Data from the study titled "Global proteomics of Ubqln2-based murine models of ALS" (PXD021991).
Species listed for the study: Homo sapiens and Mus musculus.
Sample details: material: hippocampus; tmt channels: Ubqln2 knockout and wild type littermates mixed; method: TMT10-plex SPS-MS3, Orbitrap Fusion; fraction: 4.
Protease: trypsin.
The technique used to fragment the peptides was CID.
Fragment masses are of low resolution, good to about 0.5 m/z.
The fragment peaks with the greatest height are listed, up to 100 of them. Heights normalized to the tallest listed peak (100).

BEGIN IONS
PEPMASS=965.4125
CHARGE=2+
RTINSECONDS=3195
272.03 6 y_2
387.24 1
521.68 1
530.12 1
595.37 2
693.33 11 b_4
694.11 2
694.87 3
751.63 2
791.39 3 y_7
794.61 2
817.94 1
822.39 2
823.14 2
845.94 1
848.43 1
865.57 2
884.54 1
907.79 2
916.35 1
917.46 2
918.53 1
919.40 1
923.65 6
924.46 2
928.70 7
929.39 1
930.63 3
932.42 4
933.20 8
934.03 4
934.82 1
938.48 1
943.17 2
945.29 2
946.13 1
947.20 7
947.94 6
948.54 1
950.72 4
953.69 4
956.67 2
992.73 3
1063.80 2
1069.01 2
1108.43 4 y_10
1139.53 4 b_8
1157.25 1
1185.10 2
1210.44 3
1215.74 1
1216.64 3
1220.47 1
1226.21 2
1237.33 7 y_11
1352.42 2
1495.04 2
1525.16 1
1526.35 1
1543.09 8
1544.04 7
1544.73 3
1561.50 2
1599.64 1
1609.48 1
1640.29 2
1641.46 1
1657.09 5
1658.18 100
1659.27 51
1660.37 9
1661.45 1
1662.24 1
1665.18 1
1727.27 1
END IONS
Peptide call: [+229.1629]-GQYDEMGESMADDPR - confident
Elemental formula: C75[13C]4H121N20[15N]O31S2
Theoretical neutral mass: 1928.8083 Da
Precursor error: +1.1 ppm
Cleavages seen: 4 of 14
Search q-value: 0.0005
Protein: Protein piccolo (Pclo, Q9QYX7)
Measured neutral mass: 1928.810 Da
Order taken from the database: G1-D4, M6-E8, S9-D13, P14-R15